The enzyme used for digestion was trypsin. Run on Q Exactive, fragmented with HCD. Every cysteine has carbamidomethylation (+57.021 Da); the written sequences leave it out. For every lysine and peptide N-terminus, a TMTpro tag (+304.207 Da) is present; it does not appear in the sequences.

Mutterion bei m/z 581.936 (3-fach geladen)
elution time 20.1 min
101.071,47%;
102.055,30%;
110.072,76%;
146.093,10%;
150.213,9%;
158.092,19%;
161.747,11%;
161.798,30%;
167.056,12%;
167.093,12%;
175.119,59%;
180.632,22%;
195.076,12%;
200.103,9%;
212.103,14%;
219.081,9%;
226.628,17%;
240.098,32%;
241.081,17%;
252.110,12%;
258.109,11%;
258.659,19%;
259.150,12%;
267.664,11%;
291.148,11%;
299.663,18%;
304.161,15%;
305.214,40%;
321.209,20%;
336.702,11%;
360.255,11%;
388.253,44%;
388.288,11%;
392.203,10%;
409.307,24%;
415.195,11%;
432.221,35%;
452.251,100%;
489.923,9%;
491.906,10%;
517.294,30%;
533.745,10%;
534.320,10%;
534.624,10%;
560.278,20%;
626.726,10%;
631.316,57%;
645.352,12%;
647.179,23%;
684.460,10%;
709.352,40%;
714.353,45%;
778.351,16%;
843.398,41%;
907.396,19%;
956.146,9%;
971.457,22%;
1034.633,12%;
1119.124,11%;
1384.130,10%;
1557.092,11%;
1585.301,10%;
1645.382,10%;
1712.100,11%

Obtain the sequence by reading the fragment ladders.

The precursor's neutral mass is 1742.786 Da, given m/z 581.936 and charge 3+.

y series, read from the C-terminus, starting from water plus a proton (19.018):
y1 175.119: +156.101 = R
y2 304.161: +129.042 = E
y3 432.221: +128.060 = Q
y4 560.278: +128.057 = Q
y5 631.316: +71.038 = A
y6 778.351: +147.035 = M(+15.99)
y7 907.396: +129.045 = E
Mass difference, last y ion to MH+: 836.40 = a gap, not read here

b ladder, read from the N-terminal end, beginning with a proton (1.007):
b1 452.251: +451.244 = M(+15.99) with the terminal +304.21
b3 709.352: +257.101 = a gap consistent with A + W, or C(+57.02) + P, or E + Q

Joining the ladders at b 709.352 and y 907.396: 128.05 = Q

The steps fix M(+15.99)(257.101 Da)QEM(+15.99)AQQER, where a mass stands for residues that they leave open.

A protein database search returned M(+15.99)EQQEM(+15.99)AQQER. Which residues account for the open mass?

EQ weighs 257.101, for the gap of 257.101.
Calculated mass 1742.789 Da; observed 1742.786 Da.

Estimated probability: 99%
Annotated peaks:
- 452.251: b1
- 175.119: y1
- 631.316: y5
- 101.071: imm. Q
- 714.353: y6-CH4SO
- 843.398: y7-CH4SO
- 305.214: intact tag
- 709.352: b3
- 432.221: y3
- 102.055: imm. E
- 517.294: b2-CH4SO
- 971.457: y8-CH4SO
- 560.278: y4
- 907.396: y7
- 158.092: y1-NH3
- 778.351: y6
- 304.161: y2
- 645.352: b3-CH4SO
- 415.195: y3-NH3